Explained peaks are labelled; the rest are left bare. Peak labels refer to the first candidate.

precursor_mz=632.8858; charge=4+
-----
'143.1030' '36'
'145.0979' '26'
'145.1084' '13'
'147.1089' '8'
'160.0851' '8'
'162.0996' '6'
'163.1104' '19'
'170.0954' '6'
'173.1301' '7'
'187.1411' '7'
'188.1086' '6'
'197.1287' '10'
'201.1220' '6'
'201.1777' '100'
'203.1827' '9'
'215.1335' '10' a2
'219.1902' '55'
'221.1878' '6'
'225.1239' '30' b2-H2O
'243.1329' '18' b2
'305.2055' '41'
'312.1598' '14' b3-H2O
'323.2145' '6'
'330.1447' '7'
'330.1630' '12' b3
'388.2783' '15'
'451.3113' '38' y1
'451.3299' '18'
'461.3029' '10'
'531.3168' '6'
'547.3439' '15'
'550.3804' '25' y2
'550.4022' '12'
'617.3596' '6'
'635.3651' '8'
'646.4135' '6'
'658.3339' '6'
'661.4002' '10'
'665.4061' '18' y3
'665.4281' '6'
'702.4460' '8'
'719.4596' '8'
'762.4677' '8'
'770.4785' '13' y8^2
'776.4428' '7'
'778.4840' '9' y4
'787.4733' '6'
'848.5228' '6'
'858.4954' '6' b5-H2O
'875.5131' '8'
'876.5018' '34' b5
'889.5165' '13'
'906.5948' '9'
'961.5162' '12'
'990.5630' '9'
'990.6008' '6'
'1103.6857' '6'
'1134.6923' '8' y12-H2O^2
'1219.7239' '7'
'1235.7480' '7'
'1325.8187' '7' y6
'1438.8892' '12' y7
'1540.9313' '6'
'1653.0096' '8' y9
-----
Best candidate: [+42.0106]-SLSNK[+304.2054]LTLDK[+304.2054]LDVK[+304.2054] (0.99)
Monoisotopic mass: 2527.5353 Da | Precursor error: -8.4 ppm | Matched intensity: 29% | Bond coverage: 10 of 13 | From protein: Phosphoglycerate kinase 1 (Pgk1, P09411) | Neutral mass: 2527.514 Da

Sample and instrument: Material from Mus musculus was analysed. Conditions of this sample: material: cultured fibroblast cells; time: 24 h treatment; medium: DMEM with 10% fetal bovine serum; mixed in run: normal NIH-3T3 and Ras-transformed NIH-3T3 cells treated with vehicle (DMSO), geldanamycin, PU-H71 or pochoxime A. The proteins underwent trypsin digestion. The instrument was TripleTOF 5600.